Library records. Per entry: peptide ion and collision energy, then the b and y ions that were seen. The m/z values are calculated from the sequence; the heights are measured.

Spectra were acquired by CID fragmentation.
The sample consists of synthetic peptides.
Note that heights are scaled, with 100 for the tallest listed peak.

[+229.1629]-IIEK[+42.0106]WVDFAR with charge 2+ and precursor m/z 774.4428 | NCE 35
246.156 <1> <y2>
343.254 <30> <b1>
393.224 <79> <y3>
456.338 <18> <b2>
471.287 <5> <b5(2+)>
508.251 <9> <y4>
520.821 <2> <b6(2+)>
578.334 <1> <b7(2+)>
585.381 <31> <b3>
603.319 <3> <y9(2+)>
607.320 <8> <y5>
755.486 <40> <b4>
793.399 <17> <y6>
941.566 <26> <b5>
963.505 <37> <y7>
1040.634 <20> <b6>
1092.547 <27> <y8>
1155.661 <100> <b7>
1205.631 <58> <y9>
1302.729 <7> <b8>
1373.767 <10> <b9>

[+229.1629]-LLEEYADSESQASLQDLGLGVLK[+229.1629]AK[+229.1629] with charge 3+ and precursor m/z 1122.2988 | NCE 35
343.254 <6> <b1>
376.276 <12> <y1>
402.789 <4> <y3(2+)>
447.313 <17> <y2>
456.338 <12> <b2>
459.331 <6> <y4(2+)>
508.865 <4> <y5(2+)>
537.376 <14> <y6(2+)>
585.381 <22> <b3>
593.918 <10> <y7(2+)>
622.429 <23> <y8(2+)>
678.971 <100> <y9(2+)>
714.424 <37> <b4>
736.484 <10> <y10(2+)>
800.514 <18> <y11(2+)>
804.571 <29> <y3>
857.056 <10> <y12(2+)>
877.487 <34> <b5>
900.572 <19> <y13(2+)>
917.655 <48> <y4>
936.090 <14> <y14(2+)>
948.524 <32> <b6>
1000.119 <7> <y15(2+)>
1016.723 <15> <y5>
1043.635 <37> <y16(2+)>
1063.551 <89> <b7>
1073.745 <70> <y6>
1108.157 <2> <y17(2+)>
1150.583 <15> <b8>
1151.673 <57> <y18(2+)>
1186.829 <17> <y7>
1209.186 <14> <y19(2+)>
1243.850 <60> <y8>
1244.705 <54> <y20(2+)>
1279.625 <40> <b9>
1326.236 <21> <y21(2+)>
1356.934 <26> <y9>
1366.658 <16> <b10>
1390.758 <13> <y22(2+)>
1455.279 <13> <y23(2+)>
1459.792 <47> <b23(2+)>
1471.961 <29> <y10>
1494.716 <38> <b11>
1511.821 <17> <y24(2+)>
1565.753 <31> <b12>
1600.020 <16> <y11>
1652.785 <14> <b13>
1713.104 <7> <y12>
1765.869 <7> <b14>
1800.136 <9> <y13>
1871.173 <4> <y14>
1893.928 <7> <b15>

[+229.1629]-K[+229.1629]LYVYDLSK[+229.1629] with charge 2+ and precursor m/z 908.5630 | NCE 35
376.276 <21> <y1>
463.308 <13> <y2>
481.826 <3> <b4(2+)>
576.392 <97> <y3>
587.428 <34> <b1>
620.871 <6> <b6(2+)>
677.413 <4> <b7(2+)>
691.419 <12> <y4>
700.512 <20> <b2>
720.929 <4> <b8(2+)>
854.482 <21> <y5>
863.576 <39> <b3>
953.551 <11> <y6>
962.644 <20> <b4>
1116.614 <20> <y7>
1125.707 <7> <b5>
1229.698 <24> <y8>
1240.734 <100> <b6>
1353.818 <10> <b7>
1440.850 <8> <b8>

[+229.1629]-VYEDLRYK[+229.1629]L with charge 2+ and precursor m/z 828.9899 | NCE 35
329.239 <9> <b1>
404.766 <2> <y4(2+)>
461.308 <15> <y5(2+)>
489.360 <3> <y2>
492.302 <5> <b2>
503.282 <1> <b6(2+)>
518.821 <3> <y6(2+)>
621.345 <11> <b3>
652.423 <10> <y3>
664.874 <4> <y8(2+)>
736.371 <92> <b4>
763.443 <12> <b8(2+)>
808.524 <14> <y4>
849.456 <2> <b5>
921.608 <100> <y5>
1005.557 <5> <b6>
1036.635 <10> <y6>
1165.678 <3> <y7>
1168.620 <2> <b7>
1328.741 <13> <y8>

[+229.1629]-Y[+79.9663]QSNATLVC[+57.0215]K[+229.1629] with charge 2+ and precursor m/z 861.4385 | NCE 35
376.276 <62> <y1>
473.200 <44> <b1>
517.797 <6> <y7(2+)>
536.306 <100> <y2>
601.258 <26> <b2>
625.342 <2> <y9(2+)>
635.375 <59> <y3>
688.290 <11> <b3>
748.459 <56> <y4>
802.333 <44> <b4>
849.507 <40> <y5>
873.371 <28> <b5>
920.544 <26> <y6>
974.418 <5> <b6>
1034.587 <20> <y7>
1087.502 <23> <b7>
1121.619 <33> <y8>
1186.571 <71> <b8>
1249.677 <39> <y9>
1346.601 <27> <b9>

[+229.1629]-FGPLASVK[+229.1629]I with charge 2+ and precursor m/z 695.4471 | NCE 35
377.239 <28> <b1>
434.260 <24> <b2>
478.821 <3> <y7(2+)>
489.360 <26> <y2>
507.331 <23> <y8(2+)>
531.313 <5> <b3>
588.428 <11> <y3>
629.900 <100> <b8(2+)>
644.397 <18> <b4>
675.460 <30> <y4>
715.434 <21> <b5>
746.497 <19> <y5>
802.466 <11> <b6>
859.581 <3> <y6>
901.534 <12> <b7>
956.634 <33> <y7>
1013.656 <54> <y8>
1258.792 <1> <b8>

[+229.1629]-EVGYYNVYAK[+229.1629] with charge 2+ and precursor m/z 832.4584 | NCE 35
359.213 <72> <b1>
376.276 <61> <y1>
412.247 <2> <y5(2+)>
447.313 <49> <y2>
458.281 <50> <b2>
493.779 <4> <y6(2+)>
515.303 <36> <b3>
575.311 <1> <y7(2+)>
610.376 <84> <y3>
653.356 <2> <y9(2+)>
678.366 <75> <b4>
709.445 <46> <y4>
841.429 <16> <b5>
955.472 <58> <b6>
986.551 <60> <y6>
1054.541 <82> <b7>
1149.614 <25> <y7>
1206.636 <100> <y8>
1217.604 <41> <b8>
1288.641 <29> <b9>
1305.704 <49> <y9>

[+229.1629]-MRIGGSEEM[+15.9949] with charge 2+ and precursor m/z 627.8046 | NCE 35
295.096 <3> <y2>
344.212 <1> <b4(2+)>
361.211 <2> <b1>
372.723 <2> <b5(2+)>
416.239 <4> <b6(2+)>
480.760 <49> <b7(2+)>
511.170 <1> <y4>
517.312 <7> <b2>
545.282 <100> <b8(2+)>
568.192 <2> <y5>
687.417 <2> <b4>
738.297 <4> <y7>
744.439 <2> <b5>
831.471 <2> <b6>
894.399 <3> <y8>
960.513 <8> <b7>
1089.556 <12> <b8>

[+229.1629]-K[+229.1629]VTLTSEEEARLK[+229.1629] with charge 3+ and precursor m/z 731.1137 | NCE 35
294.218 <5> <b1(2+)>
323.234 <3> <y3(2+)>
343.752 <8> <b2(2+)>
358.753 <97> <y4(2+)>
376.276 <79> <y1>
394.276 <21> <b3(2+)>
423.274 <41> <y5(2+)>
450.818 <15> <b4(2+)>
487.795 <62> <y6(2+)>
489.360 <56> <y2>
501.342 <23> <b5(2+)>
544.858 <18> <b6(2+)>
552.317 <5> <y7(2+)>
587.428 <46> <b1>
595.833 <23> <y8(2+)>
609.379 <44> <b7(2+)>
645.461 <10> <y3>
646.356 <21> <y9(2+)>
673.900 <41> <b8(2+)>
686.497 <26> <b2>
702.898 <26> <y10(2+)>
716.498 <100> <y4>
738.422 <28> <b9(2+)>
753.422 <15> <y11(2+)>
773.940 <36> <b10(2+)>
787.544 <13> <b3>
802.956 <59> <y12(2+)>
845.541 <13> <y5>
851.991 <72> <b11(2+)>
900.628 <36> <b4>
908.533 <31> <b12(2+)>
974.583 <15> <y6>
1001.676 <8> <b5>
1088.708 <5> <b6>
1103.626 <8> <y7>
1190.658 <13> <y8>
1217.751 <26> <b7>
1291.706 <13> <y9>
1346.793 <15> <b8>
1404.790 <5> <y10>
1475.836 <23> <b9>
1505.837 <5> <y11>
1546.873 <3> <b10>
1604.906 <5> <y12>

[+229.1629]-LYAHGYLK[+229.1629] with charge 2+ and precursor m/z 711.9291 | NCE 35
343.254 <52> <b1>
357.710 <2> <b4(2+)>
376.276 <100> <y1>
386.221 <2> <b5(2+)>
423.755 <8> <y5(2+)>
459.274 <4> <y6(2+)>
489.360 <52> <y2>
506.318 <65> <b2>
524.295 <3> <b7(2+)>
540.806 <32> <y7(2+)>
577.355 <92> <b3>
652.423 <37> <y3>
714.414 <4> <b4>
771.435 <22> <b5>
846.503 <78> <y5>
917.541 <59> <y6>
934.498 <28> <b6>
1047.583 <42> <b7>
1080.604 <73> <y7>

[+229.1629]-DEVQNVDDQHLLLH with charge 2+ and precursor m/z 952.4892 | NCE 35
345.197 <6> <b1>
382.245 <3> <y3>
474.240 <5> <b2>
495.329 <3> <y4>
495.754 <1> <y8(2+)>
545.288 <1> <y9(2+)>
573.308 <5> <b3>
632.388 <3> <y5>
701.367 <7> <b4>
705.328 <51> <b10(2+)>
715.873 <2> <y12(2+)>
760.446 <6> <y6>
761.870 <100> <b11(2+)>
780.394 <2> <y13(2+)>
815.410 <10> <b5>
818.412 <97> <b12(2+)>
875.473 <96> <y7>
914.478 <11> <b6>
990.500 <3> <y8>
1029.505 <19> <b7>
1089.569 <2> <y9>
1144.532 <33> <b8>
1203.612 <3> <y10>
1272.591 <19> <b9>
1409.649 <6> <b10>
1430.739 <2> <y12>
1522.734 <7> <b11>
1559.781 <4> <y13>
1635.818 <5> <b12>
1748.902 <4> <b13>

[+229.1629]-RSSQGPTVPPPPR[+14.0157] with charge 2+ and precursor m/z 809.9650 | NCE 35
286.187 <2> <y2>
383.240 <5> <y3>
386.271 <9> <b1>
421.738 <2> <b6(2+)>
437.761 <2> <y8(2+)>
472.262 <8> <b7(2+)>
473.303 <3> <b2>
480.293 <8> <y4>
521.796 <16> <b8(2+)>
530.301 <3> <y10(2+)>
560.335 <19> <b3>
570.322 <35> <b9(2+)>
577.346 <64> <y5>
618.849 <27> <b10(2+)>
667.375 <19> <b11(2+)>
676.414 <12> <y6>
688.394 <9> <b4>
715.901 <5> <b12(2+)>
745.415 <31> <b5>
777.462 <100> <y7>
842.468 <1> <b6>
874.515 <8> <y8>
931.536 <10> <y9>
943.516 <11> <b7>
1042.584 <96> <b8>
1059.595 <2> <y10>
1139.637 <12> <b9>
1146.627 <10> <y11>
1233.659 <27> <y12>
1236.690 <3> <b10>
1333.743 <4> <b11>
1430.795 <11> <b12>